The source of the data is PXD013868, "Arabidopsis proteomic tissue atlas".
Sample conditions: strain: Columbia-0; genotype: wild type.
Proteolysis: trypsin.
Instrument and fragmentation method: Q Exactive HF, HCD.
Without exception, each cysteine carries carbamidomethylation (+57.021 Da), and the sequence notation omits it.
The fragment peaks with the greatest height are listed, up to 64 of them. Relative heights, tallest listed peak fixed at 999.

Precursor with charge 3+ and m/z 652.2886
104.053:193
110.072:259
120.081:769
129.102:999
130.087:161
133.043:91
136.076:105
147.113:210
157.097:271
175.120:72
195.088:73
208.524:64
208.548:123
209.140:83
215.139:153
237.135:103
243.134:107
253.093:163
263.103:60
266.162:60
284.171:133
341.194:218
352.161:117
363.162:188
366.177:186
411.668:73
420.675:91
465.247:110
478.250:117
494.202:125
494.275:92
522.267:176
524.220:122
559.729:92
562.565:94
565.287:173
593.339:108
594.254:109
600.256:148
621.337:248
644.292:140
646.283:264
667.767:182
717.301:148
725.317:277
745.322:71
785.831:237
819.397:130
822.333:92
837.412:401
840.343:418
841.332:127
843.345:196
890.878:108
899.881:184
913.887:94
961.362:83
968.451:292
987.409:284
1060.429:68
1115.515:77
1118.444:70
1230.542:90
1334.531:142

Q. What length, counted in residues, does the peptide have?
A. 17 residues in total.

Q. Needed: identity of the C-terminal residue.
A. Lysine, i.e. K.

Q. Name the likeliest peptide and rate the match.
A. GVLDHVSEMFDCSHGHK [0.99]

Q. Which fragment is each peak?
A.
m/z 104.05: immonium M
m/z 110.07: immonium H
m/z 120.08: immonium F
m/z 129.10: a2
m/z 130.09: y1-NH3
m/z 133.04: immonium C(cam)
m/z 147.11: y1
m/z 157.10: b2
m/z 195.09: int HG
m/z 209.14: int HV-CO
m/z 237.14: int HV
m/z 253.09: int DH
m/z 263.10: int FD
m/z 266.16: y2-H2O
m/z 284.17: y2
m/z 341.19: y3
m/z 352.16: int DHV
m/z 363.16: y6++
m/z 366.18: int LDH
m/z 411.67: y7-H2O++
m/z 420.68: y7++
m/z 465.25: int VLDH
m/z 478.25: y4
m/z 494.28: a5
m/z 522.27: b5
m/z 559.73: y9++
m/z 562.57: y14+++
m/z 565.29: y5
m/z 593.34: a6
m/z 600.26: y15+++
m/z 621.34: b6
m/z 646.28: precursor-H2O+++
m/z 667.77: y11++
m/z 717.30: y12++
m/z 725.32: y6
m/z 785.83: y13++
m/z 819.40: b8-H2O
m/z 822.33: y7-H2O
m/z 837.41: b8
m/z 840.34: y7
m/z 843.35: y14++
m/z 890.88: y15-H2O++
m/z 899.88: y15++
m/z 968.45: b9
m/z 987.41: y8
m/z 1115.52: b10
m/z 1118.44: y9
m/z 1230.54: b11
m/z 1334.53: y11